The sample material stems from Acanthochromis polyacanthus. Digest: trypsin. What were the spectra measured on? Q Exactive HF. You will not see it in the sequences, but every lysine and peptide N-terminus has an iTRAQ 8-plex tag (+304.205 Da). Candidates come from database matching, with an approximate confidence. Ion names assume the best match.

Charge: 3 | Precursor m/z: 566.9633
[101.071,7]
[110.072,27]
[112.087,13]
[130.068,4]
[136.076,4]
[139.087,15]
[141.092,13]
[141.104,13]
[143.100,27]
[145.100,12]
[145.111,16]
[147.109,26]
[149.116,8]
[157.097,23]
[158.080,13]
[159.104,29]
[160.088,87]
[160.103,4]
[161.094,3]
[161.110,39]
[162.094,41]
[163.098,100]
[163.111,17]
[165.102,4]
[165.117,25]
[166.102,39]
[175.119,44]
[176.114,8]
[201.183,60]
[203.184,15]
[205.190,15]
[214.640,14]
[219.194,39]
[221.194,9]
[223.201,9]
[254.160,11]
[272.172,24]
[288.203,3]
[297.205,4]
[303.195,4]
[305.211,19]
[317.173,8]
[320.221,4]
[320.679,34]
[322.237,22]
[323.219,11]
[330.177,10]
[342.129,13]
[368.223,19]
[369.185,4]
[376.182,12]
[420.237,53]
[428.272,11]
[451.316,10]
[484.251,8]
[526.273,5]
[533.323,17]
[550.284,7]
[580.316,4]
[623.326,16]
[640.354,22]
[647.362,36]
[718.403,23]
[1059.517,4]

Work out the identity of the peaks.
{"175.119": "y(1) +R", "272.172": "y(2) +P", "428.272": "y(3) +R", "214.640": "y(3)++", "640.354": "y(5) +PD", "320.679": "y(5)++", "420.237": "b(1) +D", "533.323": "b(2) +L", "647.362": "b(3) +N", "718.403": "b(4) +A", "1059.517": "b(7) +PED", "254.160": "y(2)-H2O", "526.273": "y(4)-NH3", "623.326": "y(5)-NH3", "369.185": "y(6)-H2O++", "342.129": "internal PED", "112.087": "imm(R-NH3)", "305.211": "whole tag"}

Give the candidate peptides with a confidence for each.
DLNAPEDPDRPR
How sure: confident

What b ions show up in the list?
b1, b2, b3, b4 and b7.